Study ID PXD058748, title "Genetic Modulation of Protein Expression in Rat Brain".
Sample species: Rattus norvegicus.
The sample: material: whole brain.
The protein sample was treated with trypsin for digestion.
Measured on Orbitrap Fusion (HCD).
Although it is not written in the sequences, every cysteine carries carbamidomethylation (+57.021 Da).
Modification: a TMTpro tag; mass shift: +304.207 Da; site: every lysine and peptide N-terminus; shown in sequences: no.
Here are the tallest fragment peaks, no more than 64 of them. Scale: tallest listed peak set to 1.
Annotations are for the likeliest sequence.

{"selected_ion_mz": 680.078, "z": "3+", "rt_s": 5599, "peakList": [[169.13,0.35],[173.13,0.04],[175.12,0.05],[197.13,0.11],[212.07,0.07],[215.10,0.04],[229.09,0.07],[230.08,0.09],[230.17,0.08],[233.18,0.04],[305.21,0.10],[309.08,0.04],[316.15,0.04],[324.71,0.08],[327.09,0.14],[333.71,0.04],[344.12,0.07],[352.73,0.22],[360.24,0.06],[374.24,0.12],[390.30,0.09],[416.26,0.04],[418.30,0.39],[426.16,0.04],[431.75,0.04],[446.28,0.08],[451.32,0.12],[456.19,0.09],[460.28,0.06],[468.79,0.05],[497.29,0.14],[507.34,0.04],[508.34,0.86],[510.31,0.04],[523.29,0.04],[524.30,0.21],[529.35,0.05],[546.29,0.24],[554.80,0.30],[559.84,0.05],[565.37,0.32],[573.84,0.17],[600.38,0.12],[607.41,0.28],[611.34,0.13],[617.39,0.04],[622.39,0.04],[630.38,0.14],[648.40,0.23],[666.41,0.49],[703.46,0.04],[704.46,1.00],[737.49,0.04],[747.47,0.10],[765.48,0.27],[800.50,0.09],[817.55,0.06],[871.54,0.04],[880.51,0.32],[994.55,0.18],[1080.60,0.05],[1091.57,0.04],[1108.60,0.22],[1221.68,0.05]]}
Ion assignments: int. PV-CO = 169.13 | int. PV = 197.13 | int. VD = 215.10 | int. NN = 229.09 | int. DN = 230.08 | intact tag = 305.21 | int. TVD = 316.15 | int. DNN = 344.12 | y4^2+ = 352.73 | a1 = 390.30 | b1 = 418.30 | y1 = 451.32 | y2 = 508.34 | b2 = 565.37 | y3 = 607.41 | b3-H2O = 648.40 | b3 = 666.41 | y4 = 704.46 | a4 = 737.49 | b4-H2O = 747.47 | b4 = 765.48 | y5 = 817.55 | b5 = 880.51 | b6 = 994.55 | a7 = 1080.60 | b7-NH3 = 1091.57 | b7 = 1108.60 | b8 = 1221.68
Sequence: IFTVDNNLLPVGK
ID confidence: 0.99
PTMs: only the fixed ones | Formula: C82[13C]14H158N18[15N]4O25 | Share of listed intensity explained: 67% | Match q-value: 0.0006 | Measured neutral mass: 2037.212 Da